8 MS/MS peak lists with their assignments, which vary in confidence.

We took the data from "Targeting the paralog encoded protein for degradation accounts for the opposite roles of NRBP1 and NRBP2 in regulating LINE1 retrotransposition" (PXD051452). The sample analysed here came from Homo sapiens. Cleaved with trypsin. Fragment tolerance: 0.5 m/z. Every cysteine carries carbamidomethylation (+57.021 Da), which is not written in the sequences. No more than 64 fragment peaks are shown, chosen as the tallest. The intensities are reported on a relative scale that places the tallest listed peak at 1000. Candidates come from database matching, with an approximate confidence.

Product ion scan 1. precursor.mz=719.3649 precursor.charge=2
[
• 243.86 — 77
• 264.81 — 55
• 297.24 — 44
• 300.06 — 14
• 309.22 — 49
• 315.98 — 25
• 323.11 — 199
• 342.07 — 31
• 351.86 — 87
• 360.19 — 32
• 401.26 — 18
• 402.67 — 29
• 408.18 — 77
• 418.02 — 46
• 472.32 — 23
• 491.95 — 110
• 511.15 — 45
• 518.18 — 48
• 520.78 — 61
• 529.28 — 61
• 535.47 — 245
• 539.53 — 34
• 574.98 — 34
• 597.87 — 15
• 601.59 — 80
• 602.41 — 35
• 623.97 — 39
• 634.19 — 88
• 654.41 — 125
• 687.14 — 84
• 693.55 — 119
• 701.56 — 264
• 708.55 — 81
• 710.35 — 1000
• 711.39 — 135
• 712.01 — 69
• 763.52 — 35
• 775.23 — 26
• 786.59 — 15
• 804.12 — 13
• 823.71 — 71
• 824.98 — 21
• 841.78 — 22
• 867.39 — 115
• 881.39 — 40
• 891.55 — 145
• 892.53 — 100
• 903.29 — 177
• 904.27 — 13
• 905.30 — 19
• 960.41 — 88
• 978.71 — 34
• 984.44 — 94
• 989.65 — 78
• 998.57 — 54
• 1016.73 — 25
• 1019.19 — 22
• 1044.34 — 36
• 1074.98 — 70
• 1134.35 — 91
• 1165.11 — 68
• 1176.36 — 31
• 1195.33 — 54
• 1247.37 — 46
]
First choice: ESSGGEKEVPPPPK
Certainty: firm, 98%
Lower-ranked matches: none
Assigned peaks:
243.86	y2+
535.47	y5+
634.19	y6+
891.55	y8+
1134.35	y11+
418.02	b5+
804.12	b8+
903.29	b9+
323.11	y3-H2O+
518.18	y5-NH3+
1176.36	b12-H2O+
710.35	p-H2O++
892.53	y8+ isotope
904.27	b9+ isotope

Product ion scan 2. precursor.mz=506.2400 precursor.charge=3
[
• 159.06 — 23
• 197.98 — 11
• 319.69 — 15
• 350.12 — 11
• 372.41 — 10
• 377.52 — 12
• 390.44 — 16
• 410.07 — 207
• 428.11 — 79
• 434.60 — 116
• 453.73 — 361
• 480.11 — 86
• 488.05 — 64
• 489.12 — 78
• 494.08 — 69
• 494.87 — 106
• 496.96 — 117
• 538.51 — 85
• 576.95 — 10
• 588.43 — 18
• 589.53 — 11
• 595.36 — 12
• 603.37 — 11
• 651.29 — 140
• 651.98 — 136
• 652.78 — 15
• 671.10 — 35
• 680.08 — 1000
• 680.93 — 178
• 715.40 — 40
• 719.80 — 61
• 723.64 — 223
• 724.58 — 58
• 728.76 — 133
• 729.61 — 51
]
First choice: ASGPEACKQESPQK
Certainty: good, 90%
Lower-ranked matches: none
Assigned peaks:
538.51	y9++
651.29	y11++
434.60	y11+++
680.08	y12++
453.73	y12+++
723.64	y13++
159.06	b2+

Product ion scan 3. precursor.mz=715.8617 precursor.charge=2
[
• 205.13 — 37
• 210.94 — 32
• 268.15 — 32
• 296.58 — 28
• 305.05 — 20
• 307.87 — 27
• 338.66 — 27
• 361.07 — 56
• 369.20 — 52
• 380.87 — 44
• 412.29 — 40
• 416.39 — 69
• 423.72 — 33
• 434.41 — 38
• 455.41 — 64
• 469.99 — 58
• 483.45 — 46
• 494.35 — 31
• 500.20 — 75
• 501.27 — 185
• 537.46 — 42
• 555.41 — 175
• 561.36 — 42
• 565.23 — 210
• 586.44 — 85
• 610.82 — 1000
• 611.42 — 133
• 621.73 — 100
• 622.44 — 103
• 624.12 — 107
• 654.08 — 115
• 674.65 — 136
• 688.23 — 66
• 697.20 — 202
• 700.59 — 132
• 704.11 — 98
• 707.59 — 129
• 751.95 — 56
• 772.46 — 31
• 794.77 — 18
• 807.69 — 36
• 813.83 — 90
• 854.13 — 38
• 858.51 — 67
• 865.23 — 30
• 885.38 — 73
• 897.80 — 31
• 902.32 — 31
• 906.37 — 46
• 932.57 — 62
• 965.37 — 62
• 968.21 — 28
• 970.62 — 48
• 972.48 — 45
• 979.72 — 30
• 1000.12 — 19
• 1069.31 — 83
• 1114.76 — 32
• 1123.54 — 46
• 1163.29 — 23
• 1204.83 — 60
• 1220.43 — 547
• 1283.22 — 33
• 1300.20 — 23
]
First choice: unknown

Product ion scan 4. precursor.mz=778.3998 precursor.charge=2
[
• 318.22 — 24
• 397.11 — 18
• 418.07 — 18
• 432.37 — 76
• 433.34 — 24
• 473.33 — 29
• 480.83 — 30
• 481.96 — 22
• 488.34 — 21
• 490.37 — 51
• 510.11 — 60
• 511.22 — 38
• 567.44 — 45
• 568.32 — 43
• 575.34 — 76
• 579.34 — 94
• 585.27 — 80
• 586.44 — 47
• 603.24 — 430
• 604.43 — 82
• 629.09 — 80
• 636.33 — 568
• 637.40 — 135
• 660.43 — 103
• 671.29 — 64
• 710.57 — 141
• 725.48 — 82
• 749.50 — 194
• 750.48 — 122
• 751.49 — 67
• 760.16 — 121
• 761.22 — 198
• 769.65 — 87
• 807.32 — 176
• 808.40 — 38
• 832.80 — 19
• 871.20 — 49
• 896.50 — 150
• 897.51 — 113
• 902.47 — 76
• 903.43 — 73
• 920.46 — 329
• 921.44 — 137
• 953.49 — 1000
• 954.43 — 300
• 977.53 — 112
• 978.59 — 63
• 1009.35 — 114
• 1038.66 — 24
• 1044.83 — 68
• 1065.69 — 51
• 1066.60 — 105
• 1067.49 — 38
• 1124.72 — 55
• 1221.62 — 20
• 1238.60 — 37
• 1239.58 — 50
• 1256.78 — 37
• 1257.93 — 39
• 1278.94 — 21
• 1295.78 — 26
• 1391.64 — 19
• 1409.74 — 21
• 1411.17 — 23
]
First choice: no confident match

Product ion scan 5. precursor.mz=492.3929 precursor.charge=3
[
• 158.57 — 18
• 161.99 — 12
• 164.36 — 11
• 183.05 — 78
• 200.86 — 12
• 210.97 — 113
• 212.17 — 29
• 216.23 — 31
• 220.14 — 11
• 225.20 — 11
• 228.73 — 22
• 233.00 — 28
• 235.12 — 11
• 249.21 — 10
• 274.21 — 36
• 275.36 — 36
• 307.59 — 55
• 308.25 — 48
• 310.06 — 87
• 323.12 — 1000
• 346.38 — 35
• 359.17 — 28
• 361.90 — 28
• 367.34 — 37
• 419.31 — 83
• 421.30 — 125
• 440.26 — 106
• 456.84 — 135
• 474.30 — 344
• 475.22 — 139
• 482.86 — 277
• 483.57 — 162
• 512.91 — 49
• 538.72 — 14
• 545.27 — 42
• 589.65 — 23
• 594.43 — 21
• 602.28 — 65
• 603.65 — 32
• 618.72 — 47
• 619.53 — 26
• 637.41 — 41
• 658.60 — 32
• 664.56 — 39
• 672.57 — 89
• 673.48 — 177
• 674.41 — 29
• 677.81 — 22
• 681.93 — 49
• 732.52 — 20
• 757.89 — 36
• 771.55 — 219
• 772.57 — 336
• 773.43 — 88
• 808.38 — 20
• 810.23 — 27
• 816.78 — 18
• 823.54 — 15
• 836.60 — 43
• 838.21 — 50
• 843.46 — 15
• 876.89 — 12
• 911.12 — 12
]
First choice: unassigned

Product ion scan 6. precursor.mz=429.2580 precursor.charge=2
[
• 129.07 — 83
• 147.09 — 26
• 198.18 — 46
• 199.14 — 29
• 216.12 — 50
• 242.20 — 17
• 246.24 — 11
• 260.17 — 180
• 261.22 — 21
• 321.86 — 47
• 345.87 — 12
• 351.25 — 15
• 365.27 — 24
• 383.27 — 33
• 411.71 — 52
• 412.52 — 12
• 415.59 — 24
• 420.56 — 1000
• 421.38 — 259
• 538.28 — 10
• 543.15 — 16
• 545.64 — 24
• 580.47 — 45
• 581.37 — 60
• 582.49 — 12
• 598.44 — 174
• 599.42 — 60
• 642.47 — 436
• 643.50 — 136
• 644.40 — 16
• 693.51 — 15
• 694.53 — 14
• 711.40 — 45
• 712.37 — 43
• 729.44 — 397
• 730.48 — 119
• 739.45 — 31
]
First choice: KSPGVEIK
Certainty: good, 90%
Lower-ranked matches: none
Assigned peaks:
147.09	y1+
260.17	y2+
642.47	y6+
321.86	y6++
729.44	y7+
365.27	y7++
216.12	b2+
598.44	b6+
129.07	y1-H2O+
242.20	y2-H2O+
198.18	b2-H2O+
581.37	b6-NH3+
420.56	p-H2O++
582.49	b6-NH3+ isotope
599.42	b6+ isotope
643.50	y6+ isotope
730.48	y7+ isotope

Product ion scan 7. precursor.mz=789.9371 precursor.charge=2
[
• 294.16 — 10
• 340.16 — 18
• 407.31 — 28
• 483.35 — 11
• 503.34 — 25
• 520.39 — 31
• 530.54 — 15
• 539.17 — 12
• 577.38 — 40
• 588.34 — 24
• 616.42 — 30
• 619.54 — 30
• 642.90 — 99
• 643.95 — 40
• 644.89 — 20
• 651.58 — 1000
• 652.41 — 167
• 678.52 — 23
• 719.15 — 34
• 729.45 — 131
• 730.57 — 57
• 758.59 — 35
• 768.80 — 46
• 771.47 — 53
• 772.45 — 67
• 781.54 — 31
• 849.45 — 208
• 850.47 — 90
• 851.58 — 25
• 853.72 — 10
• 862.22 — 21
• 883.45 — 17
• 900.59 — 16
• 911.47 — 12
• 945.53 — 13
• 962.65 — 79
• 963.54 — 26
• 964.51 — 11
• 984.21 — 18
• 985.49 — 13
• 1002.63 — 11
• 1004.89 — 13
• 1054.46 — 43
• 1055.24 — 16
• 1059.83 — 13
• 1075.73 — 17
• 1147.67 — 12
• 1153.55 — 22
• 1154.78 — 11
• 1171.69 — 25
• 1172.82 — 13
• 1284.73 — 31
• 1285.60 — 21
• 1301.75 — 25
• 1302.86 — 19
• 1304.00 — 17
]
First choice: unassigned

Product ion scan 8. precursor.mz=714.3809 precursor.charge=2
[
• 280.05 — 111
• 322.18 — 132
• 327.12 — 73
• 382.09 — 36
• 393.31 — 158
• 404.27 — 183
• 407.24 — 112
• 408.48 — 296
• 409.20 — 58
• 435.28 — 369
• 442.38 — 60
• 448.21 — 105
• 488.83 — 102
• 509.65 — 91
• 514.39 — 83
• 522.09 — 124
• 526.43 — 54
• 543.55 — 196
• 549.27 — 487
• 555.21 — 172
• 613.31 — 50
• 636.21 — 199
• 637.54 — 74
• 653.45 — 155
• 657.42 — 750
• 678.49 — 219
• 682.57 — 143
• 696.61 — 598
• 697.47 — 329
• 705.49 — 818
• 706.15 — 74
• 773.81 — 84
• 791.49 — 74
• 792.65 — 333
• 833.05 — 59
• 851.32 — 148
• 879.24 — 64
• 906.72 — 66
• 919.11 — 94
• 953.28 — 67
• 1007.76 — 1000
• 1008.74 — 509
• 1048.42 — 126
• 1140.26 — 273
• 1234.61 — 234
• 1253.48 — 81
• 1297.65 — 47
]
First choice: no peptide assigned